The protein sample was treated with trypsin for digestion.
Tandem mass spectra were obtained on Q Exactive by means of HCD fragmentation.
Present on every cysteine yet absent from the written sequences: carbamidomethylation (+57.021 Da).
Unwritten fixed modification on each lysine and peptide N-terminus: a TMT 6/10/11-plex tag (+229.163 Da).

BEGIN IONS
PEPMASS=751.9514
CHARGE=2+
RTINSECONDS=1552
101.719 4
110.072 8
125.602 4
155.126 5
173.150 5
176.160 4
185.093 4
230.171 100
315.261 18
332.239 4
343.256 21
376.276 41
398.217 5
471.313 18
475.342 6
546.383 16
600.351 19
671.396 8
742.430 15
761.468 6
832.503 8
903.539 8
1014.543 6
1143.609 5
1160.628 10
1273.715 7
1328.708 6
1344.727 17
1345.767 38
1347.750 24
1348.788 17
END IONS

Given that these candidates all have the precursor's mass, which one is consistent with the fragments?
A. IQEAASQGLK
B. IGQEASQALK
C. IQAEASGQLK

It's A: IQEAASQGLK.

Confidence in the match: secure
Peak identities: 230.171 is whole tag, 315.261 is a1, 343.256 is b1, 376.276 is y1, 471.313 is b2, 546.383 is y3, 600.351 is b3, 671.396 is b4, 742.430 is b5, 761.468 is y5, 832.503 is y6, 903.539 is y7, 1014.543 is b8, 1143.609 is y9-NH3, 1160.628 is y9